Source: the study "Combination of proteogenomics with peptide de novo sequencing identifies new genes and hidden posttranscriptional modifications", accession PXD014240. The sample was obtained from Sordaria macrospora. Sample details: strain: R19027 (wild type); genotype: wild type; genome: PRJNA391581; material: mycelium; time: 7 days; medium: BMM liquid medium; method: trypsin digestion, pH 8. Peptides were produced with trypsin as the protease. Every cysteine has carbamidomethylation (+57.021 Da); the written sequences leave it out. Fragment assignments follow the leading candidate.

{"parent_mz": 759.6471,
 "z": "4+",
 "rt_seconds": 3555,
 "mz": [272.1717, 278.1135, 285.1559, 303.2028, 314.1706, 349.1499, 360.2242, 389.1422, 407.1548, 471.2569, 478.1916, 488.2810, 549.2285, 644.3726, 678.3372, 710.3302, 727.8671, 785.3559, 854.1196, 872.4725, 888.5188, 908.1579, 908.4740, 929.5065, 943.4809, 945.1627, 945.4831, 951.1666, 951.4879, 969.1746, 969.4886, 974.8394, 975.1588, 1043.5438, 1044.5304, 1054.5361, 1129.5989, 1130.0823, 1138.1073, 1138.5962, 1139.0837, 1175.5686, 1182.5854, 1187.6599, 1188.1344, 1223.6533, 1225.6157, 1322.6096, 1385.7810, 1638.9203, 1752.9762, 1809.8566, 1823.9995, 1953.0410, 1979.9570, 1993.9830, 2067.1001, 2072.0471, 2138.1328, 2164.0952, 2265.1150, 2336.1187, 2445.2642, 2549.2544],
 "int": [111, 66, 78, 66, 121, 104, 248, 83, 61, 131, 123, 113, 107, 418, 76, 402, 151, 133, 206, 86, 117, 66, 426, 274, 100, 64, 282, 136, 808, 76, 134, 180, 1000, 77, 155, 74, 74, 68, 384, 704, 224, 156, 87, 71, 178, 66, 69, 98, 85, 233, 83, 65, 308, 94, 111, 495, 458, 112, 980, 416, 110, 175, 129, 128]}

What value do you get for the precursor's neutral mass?
The value is 3034.559 Da, the product of (m/z − 1.00728) and 4.

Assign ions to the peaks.
303.2028 (y3 +VGK), 360.2242 (y4 +G), 488.2810 (y5 +Q), 644.3726 (y7 +GV), 872.4725 (y9 +LN(+0.98)), 929.5065 (y10 +G), 1385.7810 (y14), 1638.9203 (y16 +PR), 1752.9762 (y17 +N), 1823.9995 (y18 +A), 1953.0410 (y19 +E), 2067.1001 (y20 +N), 2138.1328 (y21 +A), 1138.1073 (y22(2+) +H), 2445.2642 (y24 +AV), 908.1579 (y26(3+) +YN), 951.1666 (y27(3+) +E), 974.8394 (y28(3+) +A), 314.1706 (b3 +IAE), 969.4886 (b9), 1993.9830 (b18), 2164.0952 (b20 +IG), 1139.0837 (b21(2+) +L), 471.2569 (y5-NH3), 1129.5989 (y22-NH3(2+)), 1130.0823 (b21-H2O(2+)), 278.1135 (int YN), 285.1559 (int NAV), 349.1499 (int YNA), 407.1548 (int EYN), 478.1916 (int AEYN)

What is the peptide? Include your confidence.
IAEYNAVHANEANPRPFVIGLN(+0.98)GVQGVGK
Certainty: 98%